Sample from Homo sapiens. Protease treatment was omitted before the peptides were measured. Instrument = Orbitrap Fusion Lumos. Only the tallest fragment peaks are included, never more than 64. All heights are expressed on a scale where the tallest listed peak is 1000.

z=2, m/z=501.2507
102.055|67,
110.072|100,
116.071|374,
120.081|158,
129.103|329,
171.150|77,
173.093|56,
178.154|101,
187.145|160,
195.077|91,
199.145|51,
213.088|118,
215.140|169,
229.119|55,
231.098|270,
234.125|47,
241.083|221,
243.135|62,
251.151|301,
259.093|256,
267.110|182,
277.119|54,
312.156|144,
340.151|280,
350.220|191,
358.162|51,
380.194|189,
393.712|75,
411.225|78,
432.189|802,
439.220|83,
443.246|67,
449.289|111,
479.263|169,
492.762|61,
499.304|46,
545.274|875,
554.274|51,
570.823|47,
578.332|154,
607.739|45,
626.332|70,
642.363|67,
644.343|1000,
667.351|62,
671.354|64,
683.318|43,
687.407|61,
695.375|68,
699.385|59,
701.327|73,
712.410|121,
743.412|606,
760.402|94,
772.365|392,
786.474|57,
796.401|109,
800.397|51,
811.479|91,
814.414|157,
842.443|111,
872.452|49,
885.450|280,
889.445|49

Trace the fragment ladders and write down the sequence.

The precursor ion at m/z 501.2507 carries charge 2+, so its neutral mass is 1000.487 Da.

y series from the C-terminal end, starting value H2O + H+ (19.018):
y? 432.189: +413.171 = an unassigned stretch
y? 545.274: +113.085 = L/I
y? 644.343: +99.069 = V
y? 743.412: +99.069 = V
y? 872.452: +129.040 = E
Last y -> MH+ (whole peptide): 129.04 = E

b series | from N-terminus | start H+ (1.007):
b2 259.093: +258.086 = a gap consistent with E + E
b3 358.162: +99.069 = V

So far the sequence reads EEVVL<413.171>, with masses in place of the unread parts. Mass does not tell L from I, so L stands for either.

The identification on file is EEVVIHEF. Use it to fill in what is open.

The gap of 413.171 is HEF, calculated 413.170.
Its calculated mass is 1000.487 Da, and the precursor gives 1000.487.

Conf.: 0.98
Peak assignments:
ion	m/z
a1+	102.055
immonium H	110.072
immonium F	120.081
VV-CO internal	171.150
VV internal	199.145
EV internal	229.119
a2+	231.098
b2-H2O+	241.083
IH internal	251.151
b2+	259.093
HE internal	267.110
y2-H2O+	277.119
b3-H2O+	340.151
VIH internal	350.220
b3+	358.162
IHE internal	380.194
y3+	432.189
b4-H2O+	439.220
VVIH internal	449.289
VIHE internal	479.263
y4+	545.274
y5-H2O+	626.332
y5+	644.343
y6+	743.412
y7+	872.452